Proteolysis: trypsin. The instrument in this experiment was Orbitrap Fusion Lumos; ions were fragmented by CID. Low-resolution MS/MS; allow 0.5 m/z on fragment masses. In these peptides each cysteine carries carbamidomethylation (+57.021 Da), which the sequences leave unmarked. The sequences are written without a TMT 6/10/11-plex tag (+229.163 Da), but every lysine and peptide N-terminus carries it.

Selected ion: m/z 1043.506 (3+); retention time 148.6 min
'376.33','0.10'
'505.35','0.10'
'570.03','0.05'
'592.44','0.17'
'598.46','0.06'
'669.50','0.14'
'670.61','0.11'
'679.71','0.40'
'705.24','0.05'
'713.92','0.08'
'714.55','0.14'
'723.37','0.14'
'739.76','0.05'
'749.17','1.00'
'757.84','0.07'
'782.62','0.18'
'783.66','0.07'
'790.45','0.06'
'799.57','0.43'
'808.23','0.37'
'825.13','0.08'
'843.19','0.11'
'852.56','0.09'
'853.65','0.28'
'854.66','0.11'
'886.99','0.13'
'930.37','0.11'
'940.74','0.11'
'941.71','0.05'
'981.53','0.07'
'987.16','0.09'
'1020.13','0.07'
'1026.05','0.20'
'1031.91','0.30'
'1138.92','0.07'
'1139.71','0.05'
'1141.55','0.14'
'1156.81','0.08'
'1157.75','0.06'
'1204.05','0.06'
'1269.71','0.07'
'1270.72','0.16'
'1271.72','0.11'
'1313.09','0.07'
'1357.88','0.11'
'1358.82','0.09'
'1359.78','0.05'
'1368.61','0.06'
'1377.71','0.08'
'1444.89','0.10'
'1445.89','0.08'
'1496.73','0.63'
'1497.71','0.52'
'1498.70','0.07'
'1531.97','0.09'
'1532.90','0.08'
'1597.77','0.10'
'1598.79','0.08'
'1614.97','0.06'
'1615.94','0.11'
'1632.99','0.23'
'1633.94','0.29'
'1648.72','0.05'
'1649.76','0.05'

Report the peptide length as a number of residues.
It has 25 residues.

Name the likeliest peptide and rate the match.
  LAALALASSENSSSTPEECEEMSEK - 99%

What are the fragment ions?
376.33 = y1, 505.35 = y2, 592.44 = y3, 852.56 = y5, 981.53 = y6, 1141.55 = y7, 1496.73 = y10, 749.17 = y10^2+, 1597.77 = y11, 799.57 = y11^2+, 843.19 = y12^2+, 987.16 = y15^2+, 598.46 = b4, 669.50 = b5, 782.62 = b6, 853.65 = b7, 940.74 = b8, 1156.81 = b10, 1357.88 = b12, 679.71 = b12^2+, 1444.89 = b13, 1531.97 = b14, 1632.99 = b15, 713.92 = b13-H2O^2+, 1614.97 = b15-H2O, 1615.94 = b15-NH3, 808.23 = b15-H2O^2+, 723.37 = y4 or b13^2+, 930.37 = b17^2+ or y14^2+, 1270.72 = b11 or y8, 783.66 = b6 isotope, 854.66 = b7 isotope, 941.71 = b8 isotope, 1157.75 = b10 isotope, 1358.82 = b12 isotope, 1445.89 = b13 isotope, 1497.71 = y10 isotope, 1532.90 = b14 isotope, 1598.79 = y11 isotope

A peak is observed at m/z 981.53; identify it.
It is y6 at m/z 981.53: the last 6 residues (EEMSEK), charge 1+.

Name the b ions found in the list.
b4, b5, b6, b7, b8, b10, b12, b13, b14 and b15.